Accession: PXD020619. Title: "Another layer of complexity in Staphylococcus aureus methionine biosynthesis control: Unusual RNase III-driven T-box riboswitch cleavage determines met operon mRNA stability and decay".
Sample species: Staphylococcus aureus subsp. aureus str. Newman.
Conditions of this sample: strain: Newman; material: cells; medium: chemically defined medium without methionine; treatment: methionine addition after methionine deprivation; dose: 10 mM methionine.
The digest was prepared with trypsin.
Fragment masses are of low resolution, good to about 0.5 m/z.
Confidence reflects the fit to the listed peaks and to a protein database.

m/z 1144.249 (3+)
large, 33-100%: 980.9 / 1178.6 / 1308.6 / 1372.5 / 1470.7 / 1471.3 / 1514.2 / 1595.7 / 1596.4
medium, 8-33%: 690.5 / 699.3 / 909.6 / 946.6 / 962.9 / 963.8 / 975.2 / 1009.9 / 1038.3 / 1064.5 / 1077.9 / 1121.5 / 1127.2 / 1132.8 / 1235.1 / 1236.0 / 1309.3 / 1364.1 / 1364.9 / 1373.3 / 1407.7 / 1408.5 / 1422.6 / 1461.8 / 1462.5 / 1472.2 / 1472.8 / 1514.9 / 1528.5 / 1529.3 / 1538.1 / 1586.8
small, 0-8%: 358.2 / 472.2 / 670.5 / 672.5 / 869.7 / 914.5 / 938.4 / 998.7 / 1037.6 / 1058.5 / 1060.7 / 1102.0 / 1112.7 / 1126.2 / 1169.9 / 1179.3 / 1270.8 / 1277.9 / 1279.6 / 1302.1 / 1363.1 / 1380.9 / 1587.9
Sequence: QLYSPVQFINSTEWLIDQGVDHFIEIGPGK
Estimated confidence: fairly confident, 90%
Monoisotopic mass: 3429.7245 Da
Share of listed intensity explained: 50%
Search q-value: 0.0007
Measured neutral mass: 3429.725 Da
Order not shown by the fragments: Q1-L2, P5-V6, T12-E13, L15-I26, G27-K30
Fragment assignments: 358.2 -> y4; 869.7 -> y16(2+); 962.9 -> y17(2+); 1077.9 -> y19(2+); 1121.5 -> y20(2+); 1178.6 -> y21(2+); 1235.1 -> y22(2+); 1308.6 -> y23(2+); 1372.5 -> y24(2+); 1470.7 -> y26(2+); 980.9 -> y26(3+); 1514.2 -> y27(2+); 1009.9 -> y27(3+); 1595.7 -> y28(2+); 1363.1 -> y24-H2O(2+); 946.6 -> b8-NH3; 1058.5 -> b9-H2O; 1528.5 -> b26-H2O(2+)